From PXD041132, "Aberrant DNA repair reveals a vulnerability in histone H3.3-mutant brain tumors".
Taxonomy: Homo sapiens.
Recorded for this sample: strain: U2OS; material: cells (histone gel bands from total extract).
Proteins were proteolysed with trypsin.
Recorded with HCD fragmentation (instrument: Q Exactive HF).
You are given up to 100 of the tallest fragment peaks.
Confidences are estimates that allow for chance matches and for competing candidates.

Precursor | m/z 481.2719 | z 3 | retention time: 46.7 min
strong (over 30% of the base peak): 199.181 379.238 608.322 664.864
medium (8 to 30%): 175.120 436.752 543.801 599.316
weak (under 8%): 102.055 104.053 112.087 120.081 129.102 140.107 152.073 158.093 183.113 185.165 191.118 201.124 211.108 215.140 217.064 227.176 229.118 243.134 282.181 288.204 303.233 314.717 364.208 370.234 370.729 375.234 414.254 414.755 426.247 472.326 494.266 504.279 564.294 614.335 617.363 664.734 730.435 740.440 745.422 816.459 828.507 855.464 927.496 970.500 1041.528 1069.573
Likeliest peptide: LIEVDDERK[+56.0262]LR 85%
Modified residues: propionylation on K9 | Molecular formula: C62H108N18O21 | Intensity explained: 86% | Bonds covered: 10 of 10 | Organism: Homo sapiens | Order not fixed by the main ion series: none
Peaks accounted for:
102.055	imm E
112.087	imm R-17
158.093	y1-17
175.120	y1
199.181	a2
201.124	internal-EV-28
211.108	internal-EV-18
215.140	internal-IE-28
227.176	b2
229.118	internal-EV
243.134	internal-IE
288.204	y2
314.717	y4^2
370.234	y5-18^2
370.729	y5-17^2
379.238	y5^2
436.752	y6^2
472.326	y3
494.266	y7^2
543.801	y8^2
599.316	y9-18^2
608.322	y9^2
664.864	y10^2
740.440	y5-17
855.464	y6-17
1069.573	y8-17